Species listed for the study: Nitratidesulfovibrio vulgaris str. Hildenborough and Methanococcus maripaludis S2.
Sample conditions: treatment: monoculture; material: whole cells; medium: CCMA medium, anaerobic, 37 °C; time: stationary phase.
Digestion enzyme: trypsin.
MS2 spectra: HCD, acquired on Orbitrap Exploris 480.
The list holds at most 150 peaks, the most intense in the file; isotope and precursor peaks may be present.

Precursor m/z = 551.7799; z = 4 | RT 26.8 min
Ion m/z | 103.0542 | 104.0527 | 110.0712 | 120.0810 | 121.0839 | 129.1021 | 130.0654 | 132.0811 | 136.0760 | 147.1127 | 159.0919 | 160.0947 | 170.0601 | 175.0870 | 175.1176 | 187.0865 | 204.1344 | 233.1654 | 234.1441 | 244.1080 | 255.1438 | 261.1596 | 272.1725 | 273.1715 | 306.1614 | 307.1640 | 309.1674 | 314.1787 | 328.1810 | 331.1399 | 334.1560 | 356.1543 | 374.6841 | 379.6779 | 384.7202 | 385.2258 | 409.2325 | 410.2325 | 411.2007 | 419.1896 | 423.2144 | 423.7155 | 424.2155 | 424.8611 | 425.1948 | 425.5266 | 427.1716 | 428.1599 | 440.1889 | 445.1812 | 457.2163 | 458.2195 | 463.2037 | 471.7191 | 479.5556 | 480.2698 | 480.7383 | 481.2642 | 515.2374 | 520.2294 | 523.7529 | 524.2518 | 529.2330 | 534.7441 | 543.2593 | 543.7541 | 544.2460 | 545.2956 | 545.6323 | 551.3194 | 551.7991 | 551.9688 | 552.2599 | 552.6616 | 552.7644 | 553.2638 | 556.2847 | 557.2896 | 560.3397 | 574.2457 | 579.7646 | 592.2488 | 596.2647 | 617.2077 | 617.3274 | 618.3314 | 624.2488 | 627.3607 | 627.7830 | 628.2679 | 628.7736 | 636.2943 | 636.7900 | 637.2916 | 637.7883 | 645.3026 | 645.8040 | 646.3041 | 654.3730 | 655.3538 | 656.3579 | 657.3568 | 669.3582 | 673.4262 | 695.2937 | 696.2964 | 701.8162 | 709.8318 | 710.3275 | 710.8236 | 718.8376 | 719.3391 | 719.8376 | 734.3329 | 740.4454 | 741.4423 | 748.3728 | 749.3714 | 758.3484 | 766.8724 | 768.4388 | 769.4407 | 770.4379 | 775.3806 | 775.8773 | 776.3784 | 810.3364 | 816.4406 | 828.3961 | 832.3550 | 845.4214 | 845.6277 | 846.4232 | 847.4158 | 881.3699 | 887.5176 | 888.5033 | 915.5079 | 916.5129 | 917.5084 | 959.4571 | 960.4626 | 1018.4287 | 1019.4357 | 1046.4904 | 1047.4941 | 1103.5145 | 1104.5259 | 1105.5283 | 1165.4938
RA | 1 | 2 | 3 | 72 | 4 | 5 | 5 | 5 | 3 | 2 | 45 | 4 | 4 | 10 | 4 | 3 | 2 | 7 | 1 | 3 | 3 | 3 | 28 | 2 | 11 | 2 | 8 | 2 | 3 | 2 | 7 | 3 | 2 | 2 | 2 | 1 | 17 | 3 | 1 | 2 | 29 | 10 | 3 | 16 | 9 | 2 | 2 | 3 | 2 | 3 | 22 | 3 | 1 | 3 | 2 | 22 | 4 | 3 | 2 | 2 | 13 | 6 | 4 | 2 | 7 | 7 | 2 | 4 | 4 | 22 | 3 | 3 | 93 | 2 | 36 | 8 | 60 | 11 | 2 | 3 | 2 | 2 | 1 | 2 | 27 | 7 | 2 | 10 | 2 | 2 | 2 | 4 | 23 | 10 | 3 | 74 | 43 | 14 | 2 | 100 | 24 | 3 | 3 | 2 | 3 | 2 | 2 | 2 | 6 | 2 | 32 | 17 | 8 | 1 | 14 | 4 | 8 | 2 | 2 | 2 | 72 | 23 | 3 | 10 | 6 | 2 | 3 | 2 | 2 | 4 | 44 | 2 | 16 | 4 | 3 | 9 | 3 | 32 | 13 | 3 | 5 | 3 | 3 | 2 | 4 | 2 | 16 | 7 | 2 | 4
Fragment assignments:
  175.1176 y1 +R
  272.1725 y2 +P
  409.2325 y3 +H
  480.2698 y4 +A
  617.3274 y5 +H
  309.1674 y5++
  748.3728 y6 +M
  374.6841 y6++
  845.4214 y7 +P
  423.2144 y7++
  959.4571 y8 +N
  1046.4904 y9 +S
  523.7529 y9++
  1103.5145 y10 +G
  645.3026 y11++ +W
  718.8376 y12++ +F
  479.5556 y12+++
  775.3806 y13++ +L
  457.2163 b4
  556.2847 b5 +V
  655.3538 b6 +V
  328.1810 b6++
  768.4388 b7 +L
  384.7202 b7++
  915.5079 b8 +F
  255.1438 y2-NH3
  828.3961 y7-NH3
  471.7191 y8-NH3++
  515.2374 y9-NH3++
  543.2593 y10-H2O++
  543.7541 y10-NH3++
  636.2943 y11-H2O++
  636.7900 y11-NH3++
  709.8318 y12-H2O++
  710.3275 y12-NH3++
  766.8724 y13-NH3++
  440.1889 b4-NH3
  627.3607 a6
  740.4454 a7
  887.5176 a8
  233.1654 int. LF-CO
  244.1080 int. WG
  261.1596 int. LF
  306.1614 int. FW-CO
  331.1399 int. WGS
  334.1560 int. FW
  356.1543 int. GSNP
  445.1812 int. WGSN
  104.0527 Imm-M
  110.0712 Imm-H
  120.0810 Imm-F
  159.0919 Imm-W
  121.0839 Imm-F M+1
  160.0947 Imm-W M+1
  307.1640 int. FW-CO M+1
  385.2258 b7++ M+1
  410.2325 y3 M+1
  423.7155 y7++ M+1
  424.2155 y7++ M+2
  458.2195 b4 M+1
  524.2518 y9++ M+1
  557.2896 b5 M+1
  618.3314 y5 M+1
  637.2916 y11-NH3++ M+1
  637.7883 y11-NH3++ M+2
  645.8040 y11++ M+1
  646.3041 y11++ M+2
  656.3579 b6 M+1
  657.3568 b6 M+2
  710.8236 y12-NH3++ M+1
  719.3391 y12++ M+1
  719.8376 y12++ M+2
  741.4423 a7 M+1
  749.3714 y6 M+1
  769.4407 b7 M+1
  770.4379 b7 M+2
  775.8773 y13++ M+1
  776.3784 y13++ M+2
  846.4232 y7 M+1
  916.5129 b8 M+1
  917.5084 b8 M+2
  960.4626 y8 M+1
  1047.4941 y9 M+1
  1104.5259 y10 M+1
  1105.5283 y10 M+2
Peptide: NRADVVLFWGSNPMHAHPR
Conf.: 0.99
Molecular formula: C98H146N32O25S | Calculated mass: 2203.0858 Da | Error: +2.1 ppm | Backbone bonds with an ion: 15 of 18 | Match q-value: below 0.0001 | Taxon: Methanococcus maripaludis | Measured neutral mass: 2203.090 Da | Stretches of unproven order: N1-D4